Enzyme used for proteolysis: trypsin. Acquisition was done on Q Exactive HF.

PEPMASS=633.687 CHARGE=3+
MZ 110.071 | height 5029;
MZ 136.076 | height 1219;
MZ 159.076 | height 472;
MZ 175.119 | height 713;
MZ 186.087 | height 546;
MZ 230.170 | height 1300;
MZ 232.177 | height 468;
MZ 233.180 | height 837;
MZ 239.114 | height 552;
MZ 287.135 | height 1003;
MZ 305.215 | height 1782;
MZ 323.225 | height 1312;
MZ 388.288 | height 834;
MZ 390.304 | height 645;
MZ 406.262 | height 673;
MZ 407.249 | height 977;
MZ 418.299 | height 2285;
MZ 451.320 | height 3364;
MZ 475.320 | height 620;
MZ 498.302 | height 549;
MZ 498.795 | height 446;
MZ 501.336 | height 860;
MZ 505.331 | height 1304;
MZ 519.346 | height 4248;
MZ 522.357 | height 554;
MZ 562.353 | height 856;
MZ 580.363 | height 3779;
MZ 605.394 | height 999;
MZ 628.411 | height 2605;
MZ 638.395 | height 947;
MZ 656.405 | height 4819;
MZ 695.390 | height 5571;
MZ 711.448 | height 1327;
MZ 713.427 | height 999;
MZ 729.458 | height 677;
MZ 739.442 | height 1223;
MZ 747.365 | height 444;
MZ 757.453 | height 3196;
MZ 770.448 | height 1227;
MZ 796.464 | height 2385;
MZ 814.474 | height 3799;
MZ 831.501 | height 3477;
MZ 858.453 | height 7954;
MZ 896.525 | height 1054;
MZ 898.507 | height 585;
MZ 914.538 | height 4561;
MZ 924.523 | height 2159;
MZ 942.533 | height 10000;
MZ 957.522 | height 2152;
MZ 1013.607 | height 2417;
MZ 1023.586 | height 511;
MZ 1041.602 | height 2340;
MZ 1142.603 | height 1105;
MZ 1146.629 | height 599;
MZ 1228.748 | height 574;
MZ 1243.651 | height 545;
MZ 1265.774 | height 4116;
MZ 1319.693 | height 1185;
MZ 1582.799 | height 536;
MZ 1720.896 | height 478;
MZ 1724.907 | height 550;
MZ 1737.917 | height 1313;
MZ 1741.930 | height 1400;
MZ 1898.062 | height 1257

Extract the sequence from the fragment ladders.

With a charge of 3+, the precursor at m/z 633.687 amounts to 1898.039 Da as a neutral molecule.

y ions, from the C-terminus, starting at water plus a proton (19.018):
y1 451.320: +432.302 = K(+304.21)
y2 580.363: +129.043 = E
y3 695.390: +115.027 = D
y4 858.453: +163.063 = Y
y5 957.522: +99.069 = V
y7 1142.603: +185.081 = a gap that fits A + N, or G + Q (order open)
y8 1243.651: +101.048 = T
Final y -> MH+: 655.40 = a stretch that the mass alone does not identify

b ladder, read from the N-terminal end, beginning with a proton (1.007):
b1 418.299: +417.292 = L/I with the terminal +304.21
b2 519.346: +101.047 = T
b3 656.405: +137.059 = H
b4 757.453: +101.048 = T
b5 814.474: +57.021 = G
b6 942.533: +128.059 = Q
b7 1041.602: +99.069 = V
b9 1319.693: +278.091 = a gap that fits D + Y, or F + M, or M + M(+15.99) (order open)
What is left from the last b ion to MH+ less water: 561.34 = a gap that fits E + K(+304.21) (order open)

The peptide assignment is [TMTpro]-ITHTGQVYDEK[TMTpro], for which the calculated mass is 1898.039 Da. These steps cannot tell L from I.

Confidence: 99%
Peak identities: imm. H at 110.071 | imm. Y at 136.076 | internal TG at 159.076 | internal GQ at 186.087 | internal TH at 239.114 | internal TGQ at 287.135 | tag ion at 305.215 | a1 at 390.304 | b1 at 418.299 | y1 at 451.320 | b2-H2O at 501.336 | b2 at 519.346 | y2-H2O at 562.353 | y2 at 580.363 | a3 at 628.411 | b3-H2O at 638.395 | b3 at 656.405 | y3 at 695.390 | a4 at 729.458 | b4-H2O at 739.442 | b4 at 757.453 | b5-H2O at 796.464 | b5 at 814.474 | y4 at 858.453 | a6 at 914.538 | b6-H2O at 924.523 | b6 at 942.533 | y5 at 957.522 | a7 at 1013.607 | b7-H2O at 1023.586 | b7 at 1041.602 | y7 at 1142.603 | y8 at 1243.651 | b9 at 1319.693